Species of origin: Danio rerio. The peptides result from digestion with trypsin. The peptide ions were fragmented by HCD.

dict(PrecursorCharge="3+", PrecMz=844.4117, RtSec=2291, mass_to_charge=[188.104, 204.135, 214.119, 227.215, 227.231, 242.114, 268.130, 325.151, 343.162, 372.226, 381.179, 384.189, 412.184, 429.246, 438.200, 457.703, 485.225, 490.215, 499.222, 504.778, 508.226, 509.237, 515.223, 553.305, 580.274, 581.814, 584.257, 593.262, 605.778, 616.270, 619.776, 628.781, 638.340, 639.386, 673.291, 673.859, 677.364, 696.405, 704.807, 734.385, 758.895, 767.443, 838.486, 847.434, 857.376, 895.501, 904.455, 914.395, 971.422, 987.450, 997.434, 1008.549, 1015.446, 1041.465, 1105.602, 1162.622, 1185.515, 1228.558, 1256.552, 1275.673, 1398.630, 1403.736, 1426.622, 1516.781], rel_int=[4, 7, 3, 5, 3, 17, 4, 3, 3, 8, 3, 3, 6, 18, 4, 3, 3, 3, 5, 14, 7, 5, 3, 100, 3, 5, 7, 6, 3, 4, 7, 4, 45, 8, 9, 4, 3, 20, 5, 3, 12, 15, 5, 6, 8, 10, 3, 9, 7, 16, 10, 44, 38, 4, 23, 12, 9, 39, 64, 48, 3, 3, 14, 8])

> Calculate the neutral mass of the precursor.
2530.213 Da, found by subtracting 1.00728 from the m/z and multiplying the difference by 3.

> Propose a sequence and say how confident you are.
GDRGETGPSGTP(+15.99)GAP(+15.99)GPP(+15.99)GAAGPIGPAGK 90%

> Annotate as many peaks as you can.
204.135 (y2), 242.114 (int GPS), 268.130 (int P(+15.99)GP), 325.151 (int GPP(+15.99)G), 343.162 (int TGPS), 372.226 (y4), 381.179 (int P(+15.99)GPP(+15.99)), 412.184 (int P(+15.99)GAP(+15.99)G), 429.246 (y5), 438.200 (int P(+15.99)GPP(+15.99)G), 457.703 (b10++), 499.222 (b11-H2O++), 504.778 (y12++), 508.226 (b11++), 509.237 (int P(+15.99)GAP(+15.99)GP), 515.223 (b5), 553.305 (y13++), 581.814 (y14++), 584.257 (b13-H2O++), 593.262 (b13++), 616.270 (b6), 619.776 (b14-H2O++), 628.781 (b14++), 638.340 (y15++), 639.386 (y7), 673.291 (b7), 673.859 (y16++), 696.405 (y8), 704.807 (b16-H2O++), 758.895 (y18++), 767.443 (y9), 838.486 (y10), 857.376 (b9), 895.501 (y11), 914.395 (b10), 987.450 (a11), 997.434 (b11-H2O), 1008.549 (y12), 1015.446 (b11), 1105.602 (y13), 1162.622 (y14), 1185.515 (b13), 1228.558 (a14), 1256.552 (b14), 1275.673 (y15), 1398.630 (a16), 1403.736 (y17), 1426.622 (b16), 1516.781 (y18)